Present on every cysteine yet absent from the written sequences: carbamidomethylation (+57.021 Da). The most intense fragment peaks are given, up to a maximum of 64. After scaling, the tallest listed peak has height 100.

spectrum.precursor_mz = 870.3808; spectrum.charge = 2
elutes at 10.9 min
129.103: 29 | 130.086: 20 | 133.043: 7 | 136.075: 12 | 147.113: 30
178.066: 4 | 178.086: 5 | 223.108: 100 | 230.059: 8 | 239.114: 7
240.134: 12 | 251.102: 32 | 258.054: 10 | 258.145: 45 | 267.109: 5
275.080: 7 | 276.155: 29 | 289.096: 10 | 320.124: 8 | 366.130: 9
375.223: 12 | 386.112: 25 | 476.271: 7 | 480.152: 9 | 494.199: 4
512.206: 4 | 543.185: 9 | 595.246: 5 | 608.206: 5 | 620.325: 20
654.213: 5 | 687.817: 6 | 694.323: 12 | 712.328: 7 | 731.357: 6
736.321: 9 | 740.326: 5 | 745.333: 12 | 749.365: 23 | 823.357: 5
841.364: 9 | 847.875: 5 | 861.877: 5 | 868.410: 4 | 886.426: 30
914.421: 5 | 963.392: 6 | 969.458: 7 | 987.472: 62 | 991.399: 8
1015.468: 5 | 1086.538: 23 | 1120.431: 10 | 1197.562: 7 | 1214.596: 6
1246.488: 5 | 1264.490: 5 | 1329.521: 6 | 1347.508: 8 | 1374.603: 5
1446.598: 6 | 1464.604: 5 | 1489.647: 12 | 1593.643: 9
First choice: SYS[+27.9949]CQVTHEGSTVEK, probability 90%
Precursor error: +0.1 ppm; Share of listed intensity explained: 76%; Cleavages seen: 12 of 14; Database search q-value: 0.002
Fragment matches:
129.103: 29 <y1-H2O> | 130.086: 20 <y1-NH3> | 133.043: 7 <immonium C(cam)> | 136.075: 12 <immonium Y> | 147.113: 30 <y1>
178.066: 4 <?> | 178.086: 5 <?> | 223.108: 100 <a2> | 230.059: 8 <?> | 239.114: 7 <int(TH)>
240.134: 12 <?> | 251.102: 32 <b2> | 258.054: 10 <?> | 258.145: 45 <y2-H2O> | 267.109: 5 <int(HE)>
275.080: 7 <?> | 276.155: 29 <y2> | 289.096: 10 <int(CQ)> | 320.124: 8 <?> | 366.130: 9 <b3>
375.223: 12 <y3> | 386.112: 25 <?> | 476.271: 7 <y4> | 480.152: 9 <?> | 494.199: 4 <?>
512.206: 4 <?> | 543.185: 9 <?> | 595.246: 5 <?> | 608.206: 5 <?> | 620.325: 20 <y6>
654.213: 5 <b5> | 687.817: 6 <y12(2+)> | 694.323: 12 <?> | 712.328: 7 <?> | 731.357: 6 <y7-H2O>
736.321: 9 <y13-H2O(2+)> | 740.326: 5 <?> | 745.333: 12 <y13(2+)> | 749.365: 23 <y7> | 823.357: 5 <?>
841.364: 9 <?> | 847.875: 5 <?> | 861.877: 5 <?> | 868.410: 4 <y8-H2O> | 886.426: 30 <y8>
914.421: 5 <?> | 963.392: 6 <a8> | 969.458: 7 <y9-H2O> | 987.472: 62 <y9> | 991.399: 8 <b8>
1015.468: 5 <?> | 1086.538: 23 <y10> | 1120.431: 10 <b9> | 1197.562: 7 <?> | 1214.596: 6 <y11>
1246.488: 5 <b11-H2O> | 1264.490: 5 <b11> | 1329.521: 6 <?> | 1347.508: 8 <?> | 1374.603: 5 <?>
1446.598: 6 <b13-H2O> | 1464.604: 5 <b13> | 1489.647: 12 <y13> | 1593.643: 9 <b14>

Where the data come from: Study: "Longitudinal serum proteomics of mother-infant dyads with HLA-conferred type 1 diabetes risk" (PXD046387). The sample material stems from Homo sapiens. Sample details: material: serum; clinical group: HLA-conferred type 1 diabetes risk; time: time of delivery. Protease for the digest: trypsin. The fragmentation method was HCD, and the measurements were made on Q Exactive HF.